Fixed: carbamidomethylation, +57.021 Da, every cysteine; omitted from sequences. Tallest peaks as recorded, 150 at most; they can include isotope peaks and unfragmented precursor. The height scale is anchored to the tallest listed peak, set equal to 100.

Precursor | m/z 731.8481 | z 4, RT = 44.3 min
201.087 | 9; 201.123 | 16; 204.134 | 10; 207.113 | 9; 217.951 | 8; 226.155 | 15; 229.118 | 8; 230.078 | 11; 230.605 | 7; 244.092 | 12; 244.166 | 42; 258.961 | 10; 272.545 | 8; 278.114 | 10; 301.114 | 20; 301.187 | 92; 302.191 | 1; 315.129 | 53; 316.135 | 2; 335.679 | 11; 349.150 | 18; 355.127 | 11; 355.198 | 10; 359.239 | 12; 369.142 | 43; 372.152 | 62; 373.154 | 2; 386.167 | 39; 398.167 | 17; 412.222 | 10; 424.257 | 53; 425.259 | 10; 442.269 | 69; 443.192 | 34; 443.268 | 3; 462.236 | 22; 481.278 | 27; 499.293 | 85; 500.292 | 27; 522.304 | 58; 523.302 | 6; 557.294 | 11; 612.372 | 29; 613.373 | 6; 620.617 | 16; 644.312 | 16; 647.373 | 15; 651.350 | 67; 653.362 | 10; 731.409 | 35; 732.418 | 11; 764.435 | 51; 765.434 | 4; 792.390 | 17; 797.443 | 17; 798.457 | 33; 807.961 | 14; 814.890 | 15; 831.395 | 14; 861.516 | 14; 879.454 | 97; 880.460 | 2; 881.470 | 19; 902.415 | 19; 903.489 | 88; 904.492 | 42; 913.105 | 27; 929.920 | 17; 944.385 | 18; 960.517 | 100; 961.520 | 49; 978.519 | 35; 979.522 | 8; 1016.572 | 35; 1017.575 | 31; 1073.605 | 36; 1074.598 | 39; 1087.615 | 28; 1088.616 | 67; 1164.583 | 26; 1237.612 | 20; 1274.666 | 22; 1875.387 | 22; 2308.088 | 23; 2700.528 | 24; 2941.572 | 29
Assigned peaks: y3 = 359.239, y4 = 522.304, y5 = 651.350, y6 = 764.435, y7 = 879.454, y8 = 978.519, y10 = 1164.583, y8-H2O = 960.517, y11-H2O = 1274.666, y14-H2O^2 = 831.395, NDA internal = 301.114, AEN internal = 315.129, AEN internal+i = 316.135, y6+i = 765.434, y7+i = 880.460, y8-H2O+i = 961.520, y8+i = 979.522
Peptide: TSNDAENKEQKEEEKDAVDLEYALR, highly likely
Formula: C121H194N34O50; Share of listed intensity explained: 27%; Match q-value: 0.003; Protein's organism: Candida albicans; Precursor neutral mass: 2923.363 Da

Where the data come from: The sample was sourced from Candida albicans. The study develops mass spectrometry and bioinformatics pipelines to detect low-level amino acid misincorporation across the Candida albicans proteome. It compares a wild-type strain with an engineered strain that misincorporates leucine at high levels at CUG codons. Each lysate was split into 8 gel fractions, and the fractions were reinjected using exclusion lists. Experimental condition: strain: T0; genotype: wild type; material: cells; medium: YPD; time: exponential phase (OD 1.0-1.5). Cleaved with trypsin. Acquired on Q Exactive.